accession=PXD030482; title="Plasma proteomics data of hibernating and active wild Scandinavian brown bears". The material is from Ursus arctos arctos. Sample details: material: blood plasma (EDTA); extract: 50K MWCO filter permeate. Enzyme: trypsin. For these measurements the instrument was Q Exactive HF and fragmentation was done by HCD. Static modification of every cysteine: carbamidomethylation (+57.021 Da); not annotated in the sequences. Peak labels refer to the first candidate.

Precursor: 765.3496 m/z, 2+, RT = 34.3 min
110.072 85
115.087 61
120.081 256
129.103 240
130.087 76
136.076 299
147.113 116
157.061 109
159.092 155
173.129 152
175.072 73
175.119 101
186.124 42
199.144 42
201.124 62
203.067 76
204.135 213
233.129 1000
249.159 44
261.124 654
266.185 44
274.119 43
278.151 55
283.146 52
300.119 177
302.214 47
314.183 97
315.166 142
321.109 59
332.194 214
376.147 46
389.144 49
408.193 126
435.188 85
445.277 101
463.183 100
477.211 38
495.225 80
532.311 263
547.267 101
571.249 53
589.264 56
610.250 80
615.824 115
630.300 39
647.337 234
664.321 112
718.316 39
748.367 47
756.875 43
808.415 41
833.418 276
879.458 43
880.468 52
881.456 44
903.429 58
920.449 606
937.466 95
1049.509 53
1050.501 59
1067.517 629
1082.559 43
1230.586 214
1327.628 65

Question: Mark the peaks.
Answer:
- y(1) +K, 147.113
- y(2) +G, 204.135
- y(3) +Q, 332.194
- y(4) +L, 445.277
- y(5) +S, 532.311
- y(6) +D, 647.337
- y(7) +W, 833.418
- y(8) +S, 920.449
- y(9) +F, 1067.517
- y(10) +Y, 1230.586
- y(11) +P, 1327.628
- y(11)^2, 664.321
- b(2) +SD, 203.067
- b(3) +P, 300.119
- b(4) +Y, 463.183
- b(5) +F, 610.250
- y(1)-H2O, 129.103
- y(1)-NH3, 130.087
- y(2)-H2O, 186.124
- y(3)-H2O, 314.183
- y(3)-NH3, 315.166
- y(8)-NH3, 903.429
- y(9)-H2O, 1049.509
- a(2), 175.072
- a(4), 435.188
- int SL-CO, 173.129
- int SL, 201.124
- int PY-CO, 233.129
- int PY, 261.124
- int SW, 274.119
- int SWD, 389.144
- int PYF, 408.193
- int PYFS, 495.225
- imm. F, 120.081
- imm. Y, 136.076
- imm. W, 159.092

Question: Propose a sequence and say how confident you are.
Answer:
1) SDPYFSWDSLQGK (prob. 0.99)

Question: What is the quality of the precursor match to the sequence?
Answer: The deviation from the calculated m/z of 765.3490 is +0.8 ppm.